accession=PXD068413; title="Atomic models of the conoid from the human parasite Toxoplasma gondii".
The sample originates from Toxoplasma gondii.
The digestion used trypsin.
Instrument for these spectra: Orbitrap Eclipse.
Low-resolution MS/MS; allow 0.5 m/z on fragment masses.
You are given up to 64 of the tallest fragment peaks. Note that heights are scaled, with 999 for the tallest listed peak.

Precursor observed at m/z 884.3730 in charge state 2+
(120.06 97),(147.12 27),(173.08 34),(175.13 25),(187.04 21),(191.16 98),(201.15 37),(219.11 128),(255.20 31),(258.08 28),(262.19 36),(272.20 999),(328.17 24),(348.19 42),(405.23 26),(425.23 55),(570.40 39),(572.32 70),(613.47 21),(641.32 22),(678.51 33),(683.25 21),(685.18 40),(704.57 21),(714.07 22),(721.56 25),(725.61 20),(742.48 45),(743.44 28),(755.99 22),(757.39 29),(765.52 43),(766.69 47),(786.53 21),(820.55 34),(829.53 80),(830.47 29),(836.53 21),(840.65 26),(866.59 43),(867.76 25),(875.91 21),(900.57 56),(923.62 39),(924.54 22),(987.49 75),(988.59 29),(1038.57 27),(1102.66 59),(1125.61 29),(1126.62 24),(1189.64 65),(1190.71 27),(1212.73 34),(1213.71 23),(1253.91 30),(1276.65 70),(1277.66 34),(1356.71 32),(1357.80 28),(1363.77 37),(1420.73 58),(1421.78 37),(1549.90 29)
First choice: FAEGSSSDSASGLM[+15.9949]YDK - 99%
Theoretical neutral mass: 1766.7305 Da; Precursor mass error: +0.5 ppm; Protein match: Transmembrane protein (TGME49_263280, A0A125YWA3); Position in protein: 201-217; Species: Toxoplasma gondii; Residues whose order the peaks leave open: F1-A2, G12-L13
Interpreted peaks:
  147.12 y1
  191.16 a2
  201.15 b2-H2O
  219.11 b2
  262.19 y2
  348.19 b3
  405.23 b4
  425.23 y3
  572.32 y4
  742.48 y6
  743.44 y6 M+1
  829.53 y7
  830.47 y7 M+1
  900.57 y8
  987.49 y9
  988.59 y9 M+1
  1102.66 y10
  1189.64 y11
  1190.71 y11 M+1
  1276.65 y12
  1277.66 y12 M+1
  1363.77 y13
  1420.73 y14
  1421.78 y14 M+1
  1549.90 y15